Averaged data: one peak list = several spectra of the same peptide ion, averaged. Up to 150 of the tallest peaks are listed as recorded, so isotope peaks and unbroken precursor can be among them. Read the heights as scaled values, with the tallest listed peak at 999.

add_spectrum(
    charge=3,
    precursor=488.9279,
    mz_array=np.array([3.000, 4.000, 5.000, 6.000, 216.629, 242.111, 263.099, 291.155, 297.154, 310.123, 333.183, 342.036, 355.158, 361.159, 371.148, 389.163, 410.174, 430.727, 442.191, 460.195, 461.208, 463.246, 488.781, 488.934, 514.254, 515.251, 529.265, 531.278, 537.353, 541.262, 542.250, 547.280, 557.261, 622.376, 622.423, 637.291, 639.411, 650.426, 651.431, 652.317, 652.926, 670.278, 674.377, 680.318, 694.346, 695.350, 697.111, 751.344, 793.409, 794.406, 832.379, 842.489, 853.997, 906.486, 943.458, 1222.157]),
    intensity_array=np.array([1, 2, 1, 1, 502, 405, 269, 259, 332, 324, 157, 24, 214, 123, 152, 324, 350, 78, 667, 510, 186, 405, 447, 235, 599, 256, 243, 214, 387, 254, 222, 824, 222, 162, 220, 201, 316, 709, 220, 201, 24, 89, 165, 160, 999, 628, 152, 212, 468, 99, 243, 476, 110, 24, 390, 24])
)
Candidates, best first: {"DSSVAVIVFDVASR": "high, 99%"}
PTMs: none; Chemical formula: C64H105N17O22; Bond coverage: 8 of 13; Stretches of unproven order: D1-V4, A12-R14
Ions assigned: 333.183 [y3], 216.629 [y4²⁺], 547.280 [y5], 694.346 [y6], 793.409 [y7], 906.486 [y8], 389.163 [b4], 460.195 [b5], 529.265 [y5-H2O], 371.148 [b4-H2O], 442.191 [b5-H2O], 541.262 [b6-H2O], 695.350 [y6 M+1], 794.406 [y7 M+1]

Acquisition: In terms of species, the sample is from Zea mays. Fragmentation technique: CID.